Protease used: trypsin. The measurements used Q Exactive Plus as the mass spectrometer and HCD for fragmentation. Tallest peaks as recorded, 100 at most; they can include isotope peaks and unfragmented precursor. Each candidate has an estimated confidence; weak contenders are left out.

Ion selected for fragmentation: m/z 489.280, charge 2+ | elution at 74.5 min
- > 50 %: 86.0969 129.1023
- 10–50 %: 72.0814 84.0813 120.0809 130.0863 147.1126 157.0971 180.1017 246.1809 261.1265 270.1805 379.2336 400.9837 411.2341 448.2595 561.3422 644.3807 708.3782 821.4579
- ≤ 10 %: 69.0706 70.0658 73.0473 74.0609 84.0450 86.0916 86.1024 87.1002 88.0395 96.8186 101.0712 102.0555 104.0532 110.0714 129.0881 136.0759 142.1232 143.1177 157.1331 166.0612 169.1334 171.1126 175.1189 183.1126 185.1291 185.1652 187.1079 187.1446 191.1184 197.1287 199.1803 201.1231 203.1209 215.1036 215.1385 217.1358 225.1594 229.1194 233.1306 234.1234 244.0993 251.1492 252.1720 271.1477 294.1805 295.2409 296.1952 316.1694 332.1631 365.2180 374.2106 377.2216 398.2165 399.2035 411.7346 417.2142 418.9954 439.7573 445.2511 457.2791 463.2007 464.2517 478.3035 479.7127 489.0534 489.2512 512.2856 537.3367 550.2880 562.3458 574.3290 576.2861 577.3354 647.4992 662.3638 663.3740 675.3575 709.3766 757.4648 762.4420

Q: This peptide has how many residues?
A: Peptide length = 9 residues.

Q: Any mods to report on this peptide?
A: Yes, report oxidation on M4.

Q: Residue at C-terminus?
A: That is lysine (K).

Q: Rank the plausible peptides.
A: GVLM[Oxidation]IAMVK (high, 99%)

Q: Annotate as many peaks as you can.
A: 147.1126 y1 +K, 246.1809 y2 +V, 377.2216 y3 +M, 448.2595 y4 +A, 561.3422 y5 +I, 708.3782 y6 +M[Oxidation], 821.4579 y7 +L, 411.2341 y7(2+), 157.0971 b2 +GV, 270.1805 b3 +L, 417.2142 b4 +M[Oxidation], 130.0863 y1-NH3, 644.3807 y6-CH4SO, 757.4648 y7-CH4SO, 379.2336 y7-CH4SO(2+), 252.1720 b3-H2O, 399.2035 b4-H2O, 512.2856 b5-H2O, 537.3367 b6-CH4SO, 129.1023 a2, 457.2791 p-CH4SO(2+), 157.1331 int IA-CO, 185.1291 int IA, 233.1306 int LM[Oxidation]-CO, 261.1265 int LM[Oxidation], 316.1694 int IAM, 332.1631 int M[Oxidation]IA, 374.2106 int LM[Oxidation]I, 463.2007 int M[Oxidation]IAM, 72.0814 imm V, 84.0813 imm K-NH3, 86.0969 imm L/I, 104.0532 imm M, 87.1002 imm L/I M+1, 411.7346 y7(2+) M+1, 562.3458 y5 M+1, 709.3766 y6 M+1

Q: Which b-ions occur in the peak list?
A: b2, b3 and b4.

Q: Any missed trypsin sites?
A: None were missed.

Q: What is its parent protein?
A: Ketol-acid reductoisomerase (NADP(+)) (ilvC, P58256), residues 358 to 366.